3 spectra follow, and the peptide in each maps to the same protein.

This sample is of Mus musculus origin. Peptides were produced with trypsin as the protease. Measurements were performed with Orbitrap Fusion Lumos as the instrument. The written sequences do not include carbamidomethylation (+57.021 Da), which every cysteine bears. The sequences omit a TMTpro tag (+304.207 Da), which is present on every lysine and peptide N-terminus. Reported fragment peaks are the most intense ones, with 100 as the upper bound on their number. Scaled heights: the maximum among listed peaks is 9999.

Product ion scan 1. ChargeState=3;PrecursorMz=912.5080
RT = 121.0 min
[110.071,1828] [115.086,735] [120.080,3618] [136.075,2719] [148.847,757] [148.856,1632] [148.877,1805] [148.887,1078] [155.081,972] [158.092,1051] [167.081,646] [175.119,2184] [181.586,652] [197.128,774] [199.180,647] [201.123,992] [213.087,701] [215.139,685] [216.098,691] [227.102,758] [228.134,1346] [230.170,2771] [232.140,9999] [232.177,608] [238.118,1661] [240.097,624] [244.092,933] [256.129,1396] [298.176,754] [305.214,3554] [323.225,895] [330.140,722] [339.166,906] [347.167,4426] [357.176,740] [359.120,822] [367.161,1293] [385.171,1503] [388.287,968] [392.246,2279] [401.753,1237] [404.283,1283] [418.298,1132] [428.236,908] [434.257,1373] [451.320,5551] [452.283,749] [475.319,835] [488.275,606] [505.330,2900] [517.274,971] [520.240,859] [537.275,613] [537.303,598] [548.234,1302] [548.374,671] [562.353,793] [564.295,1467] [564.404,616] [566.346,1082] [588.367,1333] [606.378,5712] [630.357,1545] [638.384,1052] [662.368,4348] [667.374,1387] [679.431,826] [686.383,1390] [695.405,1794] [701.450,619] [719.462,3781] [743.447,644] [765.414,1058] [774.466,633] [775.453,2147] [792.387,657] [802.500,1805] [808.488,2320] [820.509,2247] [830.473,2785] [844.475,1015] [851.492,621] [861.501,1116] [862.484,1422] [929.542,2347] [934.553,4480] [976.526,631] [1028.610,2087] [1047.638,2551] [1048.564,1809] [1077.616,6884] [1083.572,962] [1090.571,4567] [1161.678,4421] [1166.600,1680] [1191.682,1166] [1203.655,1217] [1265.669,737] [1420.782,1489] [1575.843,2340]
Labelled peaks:
175.119	y1 +R
232.140	y2 +G
1420.782	y13
392.246	b1 +S
505.330	b2 +I
606.378	b3 +T
719.462	b4 +L
820.509	b5 +T
934.553	b6 +N
1047.638	b7 +L
1161.678	b8 +N
158.092	y1-NH3
588.367	b3-H2O
701.450	b4-H2O
802.500	b5-H2O
238.118	internal PGT-H2O
256.129	internal PGT
385.171	internal PGTE
548.234	internal PGTEY
136.075	Imm-Y
305.214	whole tag
Peptide candidates:
#1 SITLTNLNPGTEYVVSIIAVNGR (0.90)

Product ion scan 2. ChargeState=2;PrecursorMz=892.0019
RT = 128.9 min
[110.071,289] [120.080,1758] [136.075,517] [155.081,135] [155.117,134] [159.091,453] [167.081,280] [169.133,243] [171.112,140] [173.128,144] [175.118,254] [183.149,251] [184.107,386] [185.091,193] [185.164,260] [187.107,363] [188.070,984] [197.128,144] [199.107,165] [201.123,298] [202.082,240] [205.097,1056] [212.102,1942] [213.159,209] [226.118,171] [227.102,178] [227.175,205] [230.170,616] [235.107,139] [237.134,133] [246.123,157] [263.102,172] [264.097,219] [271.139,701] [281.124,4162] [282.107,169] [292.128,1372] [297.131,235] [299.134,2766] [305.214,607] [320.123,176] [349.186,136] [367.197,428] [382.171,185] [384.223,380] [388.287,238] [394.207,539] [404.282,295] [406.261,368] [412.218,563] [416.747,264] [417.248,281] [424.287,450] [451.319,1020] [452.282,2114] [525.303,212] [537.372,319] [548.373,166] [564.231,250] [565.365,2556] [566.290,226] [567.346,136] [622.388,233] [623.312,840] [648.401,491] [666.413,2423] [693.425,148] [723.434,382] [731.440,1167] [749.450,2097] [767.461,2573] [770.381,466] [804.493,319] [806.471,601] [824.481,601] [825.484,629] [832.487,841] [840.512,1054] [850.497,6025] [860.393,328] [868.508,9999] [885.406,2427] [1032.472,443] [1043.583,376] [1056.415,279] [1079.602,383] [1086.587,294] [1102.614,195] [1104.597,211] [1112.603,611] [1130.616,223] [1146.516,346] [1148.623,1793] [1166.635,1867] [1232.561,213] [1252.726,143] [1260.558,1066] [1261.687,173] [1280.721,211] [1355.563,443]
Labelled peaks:
205.097	y1 +W
292.128	y2 +S
452.282	b1 +F
565.365	b2 +L
666.413	b3 +T
767.461	b4 +T
868.508	b5 +T
1079.602	b7 +PN
1166.635	b8 +S
648.401	b3-H2O
749.450	b4-H2O
850.497	b5-H2O
1148.623	b8-H2O
424.287	a1
537.372	a2
840.512	a5
171.112	internal TP-CO
173.128	internal SL-CO
184.107	internal PN-CO
185.164	internal LV-CO
187.107	internal VS
199.107	internal TP
201.123	internal SL
202.082	internal NS
212.102	internal PN
213.159	internal LV
227.175	internal LL
281.124	internal PNS-H2O
299.134	internal PNS
412.218	internal PNSL
525.303	internal PNSLL
120.080	Imm-F
159.091	Imm-W
305.214	whole tag
Peptide candidates:
#1 FLTTTPNSLLVSW (0.99)

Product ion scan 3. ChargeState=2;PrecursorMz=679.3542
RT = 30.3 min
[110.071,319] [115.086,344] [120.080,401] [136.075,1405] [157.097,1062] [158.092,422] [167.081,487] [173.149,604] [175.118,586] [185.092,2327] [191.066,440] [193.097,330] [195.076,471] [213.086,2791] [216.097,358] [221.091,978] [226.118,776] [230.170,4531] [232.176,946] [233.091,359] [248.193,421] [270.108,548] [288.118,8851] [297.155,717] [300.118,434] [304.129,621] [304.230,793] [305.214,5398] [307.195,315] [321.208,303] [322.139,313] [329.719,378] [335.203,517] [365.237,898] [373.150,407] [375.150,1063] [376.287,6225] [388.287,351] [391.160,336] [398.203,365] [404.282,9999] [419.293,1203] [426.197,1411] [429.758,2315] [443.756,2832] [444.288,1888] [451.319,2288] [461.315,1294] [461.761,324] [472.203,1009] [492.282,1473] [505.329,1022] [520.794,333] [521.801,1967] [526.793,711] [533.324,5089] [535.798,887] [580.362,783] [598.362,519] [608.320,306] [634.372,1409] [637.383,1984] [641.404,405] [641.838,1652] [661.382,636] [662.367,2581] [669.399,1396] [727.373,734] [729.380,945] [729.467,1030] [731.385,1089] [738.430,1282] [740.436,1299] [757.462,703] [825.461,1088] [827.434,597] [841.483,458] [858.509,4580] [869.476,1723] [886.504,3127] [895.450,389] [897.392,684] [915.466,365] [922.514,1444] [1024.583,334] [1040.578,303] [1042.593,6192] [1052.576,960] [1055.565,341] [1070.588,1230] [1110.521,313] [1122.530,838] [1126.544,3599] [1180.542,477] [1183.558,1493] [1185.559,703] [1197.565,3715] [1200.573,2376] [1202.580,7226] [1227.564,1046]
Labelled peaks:
191.066	y2 +DG
288.118	y3 +P
375.150	y4 +S
472.203	y5 +P
897.392	y10
461.315	b1 +R
757.462	b5
886.504	b6 +E
443.756	b6++
492.282	b7++ +P
1070.588	b8 +S
535.798	b8++
641.838	b10++ +PD
270.108	y3-H2O
598.362	b3-NH3
669.399	b4-NH3
740.436	b5-NH3
869.476	b6-NH3
1052.576	b8-H2O
526.793	b8-H2O++
729.467	a5
858.509	a6
1042.593	a8
226.118	internal PGA
297.155	internal PGAA
300.118	internal SPD
426.197	internal PGAAE
305.214	whole tag
Peptide candidates:
#1 RPGAAEPSPDG (0.99)

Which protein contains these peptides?
Fibronectin (Fn1, P11276).